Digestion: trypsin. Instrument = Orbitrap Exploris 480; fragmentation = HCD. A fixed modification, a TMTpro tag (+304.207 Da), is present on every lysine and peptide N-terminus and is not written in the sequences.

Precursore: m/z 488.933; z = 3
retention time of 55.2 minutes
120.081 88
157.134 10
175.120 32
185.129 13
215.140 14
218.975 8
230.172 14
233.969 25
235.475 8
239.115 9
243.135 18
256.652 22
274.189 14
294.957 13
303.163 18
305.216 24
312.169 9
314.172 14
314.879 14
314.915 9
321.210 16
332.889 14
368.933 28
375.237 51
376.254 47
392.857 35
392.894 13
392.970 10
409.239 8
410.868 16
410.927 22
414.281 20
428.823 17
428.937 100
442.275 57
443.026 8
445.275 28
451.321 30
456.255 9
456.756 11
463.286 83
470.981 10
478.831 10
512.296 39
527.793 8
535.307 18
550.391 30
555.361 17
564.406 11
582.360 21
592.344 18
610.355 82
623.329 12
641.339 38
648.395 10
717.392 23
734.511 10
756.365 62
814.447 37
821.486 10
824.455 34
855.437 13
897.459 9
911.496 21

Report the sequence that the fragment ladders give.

Taking the precursor at m/z 488.933 with its charge of 3+, we get a neutral mass of 1463.777 Da.

The y ladder begins at 19.018 (water plus a proton) and is read from the C-terminus:
y1 175.120: +156.102 = R
y2 274.189: +99.069 = V
y3 375.237: +101.048 = T
y4 512.296: +137.059 = H
y5 641.339: +129.043 = E
y6 756.365: +115.026 = D
y7 855.437: +99.072 = V
Last y ion to MH+: 609.35 = residues not identified by this step

Stepping through the b ions from the N-terminus, beginning from a proton (1.007):
b1 376.254: +375.247 = A with the terminal +304.21
b2 463.286: +87.032 = S
b3 610.355: +147.069 = F
b5 824.455: +214.100 = tentatively D + V, order unknown

The peptide assignment is ASFVDEHTVR, for which the calculated mass is 1463.769 Da.

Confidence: 0.99
Assigned peaks: y1 at 175.120; y2 at 274.189; y3 at 375.237; y4 at 512.296; y4^2 at 256.652; y5 at 641.339; y6 at 756.365; y7 at 855.437; b1 at 376.254; b2 at 463.286; b3 at 610.355; b5 at 824.455; y5-18 at 623.329; y5-18^2 at 312.169; b2-18 at 445.275; b3-18 at 592.344; a3 at 582.360; int. HT at 239.115; immonium F at 120.081; cleaved tag at 305.216